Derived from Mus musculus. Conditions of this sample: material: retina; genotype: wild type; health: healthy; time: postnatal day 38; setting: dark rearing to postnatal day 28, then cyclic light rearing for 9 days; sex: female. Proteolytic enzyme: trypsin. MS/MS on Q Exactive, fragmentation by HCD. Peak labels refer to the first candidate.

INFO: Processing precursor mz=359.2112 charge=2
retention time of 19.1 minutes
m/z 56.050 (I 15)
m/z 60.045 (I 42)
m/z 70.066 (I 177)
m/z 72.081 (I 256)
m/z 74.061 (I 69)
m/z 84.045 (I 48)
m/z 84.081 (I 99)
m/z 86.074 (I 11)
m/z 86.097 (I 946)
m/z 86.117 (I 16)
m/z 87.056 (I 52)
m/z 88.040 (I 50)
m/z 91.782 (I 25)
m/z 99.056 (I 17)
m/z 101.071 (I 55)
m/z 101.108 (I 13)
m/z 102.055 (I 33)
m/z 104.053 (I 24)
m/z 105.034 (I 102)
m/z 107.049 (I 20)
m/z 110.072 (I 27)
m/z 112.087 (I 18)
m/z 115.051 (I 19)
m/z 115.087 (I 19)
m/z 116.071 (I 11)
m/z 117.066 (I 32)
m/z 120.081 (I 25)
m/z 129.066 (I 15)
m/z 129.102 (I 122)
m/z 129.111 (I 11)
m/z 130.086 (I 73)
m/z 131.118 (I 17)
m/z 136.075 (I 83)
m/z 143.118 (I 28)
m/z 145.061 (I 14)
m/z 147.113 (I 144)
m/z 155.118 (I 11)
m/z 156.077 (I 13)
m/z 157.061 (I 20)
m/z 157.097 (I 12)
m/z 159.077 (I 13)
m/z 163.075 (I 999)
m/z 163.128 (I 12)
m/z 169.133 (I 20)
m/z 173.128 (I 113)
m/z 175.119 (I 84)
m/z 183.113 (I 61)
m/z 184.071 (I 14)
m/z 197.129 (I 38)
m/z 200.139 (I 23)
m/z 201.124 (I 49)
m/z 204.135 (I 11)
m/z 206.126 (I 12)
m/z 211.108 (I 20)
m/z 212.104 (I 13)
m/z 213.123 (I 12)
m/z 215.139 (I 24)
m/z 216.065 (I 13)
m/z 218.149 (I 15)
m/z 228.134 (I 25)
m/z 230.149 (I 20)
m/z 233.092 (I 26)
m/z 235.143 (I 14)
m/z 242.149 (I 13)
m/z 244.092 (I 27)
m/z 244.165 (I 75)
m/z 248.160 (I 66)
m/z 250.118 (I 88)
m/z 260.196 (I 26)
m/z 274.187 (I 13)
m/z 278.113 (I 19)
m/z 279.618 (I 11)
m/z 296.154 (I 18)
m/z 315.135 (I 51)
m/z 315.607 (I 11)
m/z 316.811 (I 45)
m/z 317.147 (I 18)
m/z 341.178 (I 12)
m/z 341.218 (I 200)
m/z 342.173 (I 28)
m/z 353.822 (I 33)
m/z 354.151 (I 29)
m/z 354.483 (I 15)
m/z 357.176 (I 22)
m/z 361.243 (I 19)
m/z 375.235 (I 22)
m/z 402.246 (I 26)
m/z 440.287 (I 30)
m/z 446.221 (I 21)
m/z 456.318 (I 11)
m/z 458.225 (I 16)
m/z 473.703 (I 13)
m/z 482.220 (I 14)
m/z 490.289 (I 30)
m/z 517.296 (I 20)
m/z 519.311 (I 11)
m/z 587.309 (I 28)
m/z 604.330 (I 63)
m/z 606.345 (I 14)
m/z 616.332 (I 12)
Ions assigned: 86.097 immonium L/I, 72.081 immonium V, 147.113 y1+, 129.102 y1-H2O+, 84.081 immonium K-NH3, 130.086 y1-NH3+, 74.061 immonium T, 84.045 immonium E-H2O, 102.055 immonium E, 490.289 y4+, 143.118 a2+, 260.196 y2+, 228.134 b3+, 200.139 a3+, 357.176 b4+, 361.243 y3+, 458.225 b5+, 101.108 immonium K
Potential peptides:
- AVGETLK: toss-up, 55%
Observed mass: 716.408 Da